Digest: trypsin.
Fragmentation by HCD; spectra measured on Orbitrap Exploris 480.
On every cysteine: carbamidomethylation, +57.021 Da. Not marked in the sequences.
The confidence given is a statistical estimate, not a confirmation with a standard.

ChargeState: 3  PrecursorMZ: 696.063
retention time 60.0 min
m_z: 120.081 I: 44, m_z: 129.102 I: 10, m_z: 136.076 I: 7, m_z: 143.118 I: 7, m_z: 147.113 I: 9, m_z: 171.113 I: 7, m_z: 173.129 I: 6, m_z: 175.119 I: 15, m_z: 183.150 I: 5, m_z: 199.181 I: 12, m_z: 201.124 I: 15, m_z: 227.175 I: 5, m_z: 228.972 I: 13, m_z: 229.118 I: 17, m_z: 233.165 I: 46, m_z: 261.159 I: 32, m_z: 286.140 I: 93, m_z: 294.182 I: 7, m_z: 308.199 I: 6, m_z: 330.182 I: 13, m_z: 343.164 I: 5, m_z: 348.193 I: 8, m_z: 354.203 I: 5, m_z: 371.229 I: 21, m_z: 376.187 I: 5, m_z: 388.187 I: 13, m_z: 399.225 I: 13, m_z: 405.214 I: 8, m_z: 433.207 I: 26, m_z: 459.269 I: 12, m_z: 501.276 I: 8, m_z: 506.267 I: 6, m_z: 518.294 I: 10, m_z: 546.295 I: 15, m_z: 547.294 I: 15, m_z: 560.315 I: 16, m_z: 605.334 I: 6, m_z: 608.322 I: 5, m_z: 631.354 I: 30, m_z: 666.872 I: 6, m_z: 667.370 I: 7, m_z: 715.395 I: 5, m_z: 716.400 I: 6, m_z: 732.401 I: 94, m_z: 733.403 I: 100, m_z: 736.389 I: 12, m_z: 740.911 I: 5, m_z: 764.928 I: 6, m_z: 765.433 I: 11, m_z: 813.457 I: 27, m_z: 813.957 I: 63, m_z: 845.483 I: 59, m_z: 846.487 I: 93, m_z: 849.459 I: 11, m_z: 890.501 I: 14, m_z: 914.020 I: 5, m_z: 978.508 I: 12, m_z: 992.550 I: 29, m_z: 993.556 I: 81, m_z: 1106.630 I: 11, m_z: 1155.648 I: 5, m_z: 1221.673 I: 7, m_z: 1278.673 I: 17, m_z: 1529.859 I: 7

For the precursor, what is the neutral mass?
First m/z − 1.00728, then × 3: 2085.167 Da.

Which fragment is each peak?
147.11: y1; 294.18: y2; 890.50: y8; 1155.65: y10; 716.40: y12++; 764.93: y13++; 813.46: y14++; 261.16: b2; 348.19: b3; 129.10: y1-H2O; 330.18: b3-H2O; 233.17: a2; 120.08: imm F; 136.08: imm Y; 765.43: y13++ iso1

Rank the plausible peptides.
IFSLPPIYHKPSELGLFK (very high, 99%)
Probable co-eluting peptide: IGDLFITATGNIR [z=2] - 171.11: b2; 175.12: y1; 286.14: b3; 399.23: b4; 459.27: y4; 546.30: b5; 560.32: y5; 631.35: y6; 732.40: y7; 845.48: y8; 992.55: y9